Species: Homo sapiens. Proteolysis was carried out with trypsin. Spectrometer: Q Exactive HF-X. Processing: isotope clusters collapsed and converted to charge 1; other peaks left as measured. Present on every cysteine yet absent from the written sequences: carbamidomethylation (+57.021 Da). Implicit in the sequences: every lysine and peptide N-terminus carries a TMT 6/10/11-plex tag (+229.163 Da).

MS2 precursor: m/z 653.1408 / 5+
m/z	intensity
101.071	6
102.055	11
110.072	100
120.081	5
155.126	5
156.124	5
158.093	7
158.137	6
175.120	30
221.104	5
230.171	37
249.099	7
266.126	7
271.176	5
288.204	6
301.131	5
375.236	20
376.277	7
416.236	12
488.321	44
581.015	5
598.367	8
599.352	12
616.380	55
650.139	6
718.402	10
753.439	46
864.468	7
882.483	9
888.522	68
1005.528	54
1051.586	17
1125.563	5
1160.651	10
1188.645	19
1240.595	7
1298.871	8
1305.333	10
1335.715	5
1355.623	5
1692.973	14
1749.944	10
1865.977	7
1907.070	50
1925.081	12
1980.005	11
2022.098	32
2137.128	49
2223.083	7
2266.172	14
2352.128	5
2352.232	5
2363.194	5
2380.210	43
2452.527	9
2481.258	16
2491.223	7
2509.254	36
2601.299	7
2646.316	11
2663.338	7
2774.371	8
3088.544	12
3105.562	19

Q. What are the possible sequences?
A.
1. ADKDYHFKVDN[Deamidated]DENEHQLSLR 85%
2. ADKDYHFKVDNDENEHQLSLR picked at isotope +1 15%
Either deamidation, or the instrument picked a heavier isotope.

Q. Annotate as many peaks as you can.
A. {"y1": 175.120, "y2": 288.204, "y3": 375.236, "y4": 488.321, "y5": 616.380, "y6": 753.439, "y7": 882.483, "y9": 1125.563, "y10": 1240.595, "y11": 1355.623, "b2": 416.236, "b4": 888.522, "b5": 1051.586, "b6": 1188.645, "b7": 1335.715, "b8": 1692.973, "b10": 1907.070, "b11": 2022.098, "b12": 2137.128, "b13": 2266.172, "b14": 2380.210, "b15": 2509.254, "b16": 2646.316, "b17": 2774.371, "y1-NH3": 158.093, "y2-NH3": 271.176, "y5-H2O": 598.367, "y5-NH3": 599.352, "y7-H2O": 864.468, "b14-NH3": 2363.194, "b15-H2O": 2491.223, "a6": 1160.651, "a15": 2481.258, "internal HQ": 266.126, "internal YH": 301.131, "imm Q": 101.071, "imm E": 102.055, "imm H": 110.072, "imm F": 120.081, "cleaved tag": 230.171}

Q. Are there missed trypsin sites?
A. 2, C-terminal to K3 and K8.

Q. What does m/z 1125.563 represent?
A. m/z 1125.563 is y9: the last 9 residues (ENEHQLSLR), charge 1+.

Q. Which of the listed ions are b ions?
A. b2, b4, b5, b6, b7, b8, b10, b11, b12, b13, b14, b15, b16 and b17.